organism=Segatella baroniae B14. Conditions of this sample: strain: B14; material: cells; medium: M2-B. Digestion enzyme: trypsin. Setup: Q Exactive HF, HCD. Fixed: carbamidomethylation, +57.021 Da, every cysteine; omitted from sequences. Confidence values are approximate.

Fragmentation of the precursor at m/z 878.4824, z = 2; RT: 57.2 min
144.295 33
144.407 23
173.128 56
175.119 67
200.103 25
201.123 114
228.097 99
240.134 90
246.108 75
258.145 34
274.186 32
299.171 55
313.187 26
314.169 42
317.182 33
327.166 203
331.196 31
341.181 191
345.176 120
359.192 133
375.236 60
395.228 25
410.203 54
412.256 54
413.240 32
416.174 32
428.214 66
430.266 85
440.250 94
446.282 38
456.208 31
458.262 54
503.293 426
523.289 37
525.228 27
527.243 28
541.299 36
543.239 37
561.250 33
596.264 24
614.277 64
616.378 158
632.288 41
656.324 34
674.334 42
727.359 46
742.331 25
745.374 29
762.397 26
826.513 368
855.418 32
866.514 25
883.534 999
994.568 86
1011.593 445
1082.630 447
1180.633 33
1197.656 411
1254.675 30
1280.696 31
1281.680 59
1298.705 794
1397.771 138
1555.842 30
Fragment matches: 173.128 a2; 175.119 y1; 200.103 internal AQ; 201.123 b2; 228.097 internal SGT-H2O; 240.134 b3-H2O; 246.108 internal SGT; 258.145 b3; 274.186 y2; 331.196 a4; 341.181 b4-H2O; 345.176 internal SGTV; 359.192 b4; 375.236 y3; 416.174 internal TDAQ; 430.266 a5; 440.250 b5-H2O; 458.262 b5; 503.293 y5; 541.299 b6-H2O; 616.378 y6; 656.324 b7-H2O; 674.334 b7; 727.359 b8-H2O; 745.374 b8; 826.513 y8; 855.418 b9-H2O; 866.514 y9-NH3; 883.534 y9; 994.568 y10-NH3; 1011.593 y10; 1082.630 y11; 1180.633 y12-NH3; 1197.656 y12; 1280.696 y13-H2O; 1281.680 y13-NH3; 1298.705 y13; 1397.771 y14; 1555.842 y16
Assignment: ISGTVTDAQGPIIGATVR
Certainty: 99%
Modified residues: none | Chemical formula: C75H130N22O26 | Precursor mass error: -1.4 ppm | Share of listed intensity explained: 85% | Bond coverage: 14 of 17 | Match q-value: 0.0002 | Protein: TonB-dependent receptor, plug (PBR_0363, D8DY14) | Species: Segatella baroniae | Measured neutral mass: 1754.950 Da